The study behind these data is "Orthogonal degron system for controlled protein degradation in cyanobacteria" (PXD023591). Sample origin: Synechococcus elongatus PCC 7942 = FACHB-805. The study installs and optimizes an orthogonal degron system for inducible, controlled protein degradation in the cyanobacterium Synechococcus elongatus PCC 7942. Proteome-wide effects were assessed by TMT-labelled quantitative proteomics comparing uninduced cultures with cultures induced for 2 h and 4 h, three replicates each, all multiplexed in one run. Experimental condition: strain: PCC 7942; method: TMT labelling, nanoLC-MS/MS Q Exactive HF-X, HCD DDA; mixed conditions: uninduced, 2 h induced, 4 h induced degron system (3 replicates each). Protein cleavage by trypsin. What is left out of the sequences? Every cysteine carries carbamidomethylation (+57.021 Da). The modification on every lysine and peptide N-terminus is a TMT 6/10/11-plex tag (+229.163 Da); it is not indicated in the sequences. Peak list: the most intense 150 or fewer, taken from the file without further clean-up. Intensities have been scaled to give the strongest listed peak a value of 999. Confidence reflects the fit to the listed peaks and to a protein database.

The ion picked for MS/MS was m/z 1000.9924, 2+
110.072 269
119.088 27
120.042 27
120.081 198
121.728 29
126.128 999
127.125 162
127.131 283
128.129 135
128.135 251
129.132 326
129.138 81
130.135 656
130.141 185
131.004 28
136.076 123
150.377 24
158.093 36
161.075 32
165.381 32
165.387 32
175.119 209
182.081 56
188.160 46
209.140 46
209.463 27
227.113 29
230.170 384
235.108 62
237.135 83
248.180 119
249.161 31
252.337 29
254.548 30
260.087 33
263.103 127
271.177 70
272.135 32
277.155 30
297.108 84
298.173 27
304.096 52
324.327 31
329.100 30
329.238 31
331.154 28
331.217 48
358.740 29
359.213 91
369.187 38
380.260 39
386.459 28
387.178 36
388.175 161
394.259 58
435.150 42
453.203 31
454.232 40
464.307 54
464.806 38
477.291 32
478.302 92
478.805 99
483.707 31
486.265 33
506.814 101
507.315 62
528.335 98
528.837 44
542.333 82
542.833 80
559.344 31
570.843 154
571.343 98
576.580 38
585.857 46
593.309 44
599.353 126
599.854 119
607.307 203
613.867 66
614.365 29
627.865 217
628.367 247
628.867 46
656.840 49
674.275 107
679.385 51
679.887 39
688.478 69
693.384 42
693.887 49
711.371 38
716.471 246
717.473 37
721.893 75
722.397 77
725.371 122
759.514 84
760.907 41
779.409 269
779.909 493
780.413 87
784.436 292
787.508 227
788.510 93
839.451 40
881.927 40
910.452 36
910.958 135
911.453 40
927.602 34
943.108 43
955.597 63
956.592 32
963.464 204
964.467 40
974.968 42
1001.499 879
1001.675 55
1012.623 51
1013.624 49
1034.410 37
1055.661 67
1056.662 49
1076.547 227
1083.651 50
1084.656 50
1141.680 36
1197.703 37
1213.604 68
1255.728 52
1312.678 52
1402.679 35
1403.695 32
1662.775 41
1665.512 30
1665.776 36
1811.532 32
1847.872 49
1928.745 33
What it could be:
1. EKAPAGAGGGMGDFDY, probability 99%
PTMs: only the fixed ones; Matched intensity: 54%; Protein: Chaperonin GroEL (groEL, P22879); Location: 529-544; Species: Synechococcus elongatus; Neutral mass: 1999.970 Da
What each peak is:
* 182.08 = y1
* 297.11 = y2
* 359.21 = b1
* 716.47 = b2
* 787.51 = b3
* 955.60 = b5
* 1012.62 = b6
* 1083.65 = b7
* 570.84 = b8++
* 1197.70 = b9
* 599.35 = b9++
* 627.87 = b10++
* 693.38 = b11++
* 721.89 = b12++
* 779.41 = b13++
* 910.45 = b15++
* 331.22 = a1
* 688.48 = a2
* 759.51 = a3
* 927.60 = a5
* 1055.66 = a7
* 304.10 = internal MGD
* 435.15 = internal GDFD
* 120.08 = imm F
* 136.08 = imm Y
* 230.17 = cleaved tag
* 126.13 = reporter
* 127.13 = reporter
* 127.13 = reporter
* 128.13 = reporter
* 128.14 = reporter
* 129.13 = reporter
* 129.14 = reporter
* 130.14 = reporter
* 130.14 = reporter
* 571.34 = b8++ 13C
* 599.85 = b9++ 13C
* 628.37 = b10++ 13C
* 628.87 = b10++ 13C2
* 693.89 = b11++ 13C
* 717.47 = b2 13C
* 722.40 = b12++ 13C
* 779.91 = b13++ 13C
* 780.41 = b13++ 13C2
* 788.51 = b3 13C
* 956.59 = b5 13C
* 1013.62 = b6 13C
* 1056.66 = a7 13C
* 1084.66 = b7 13C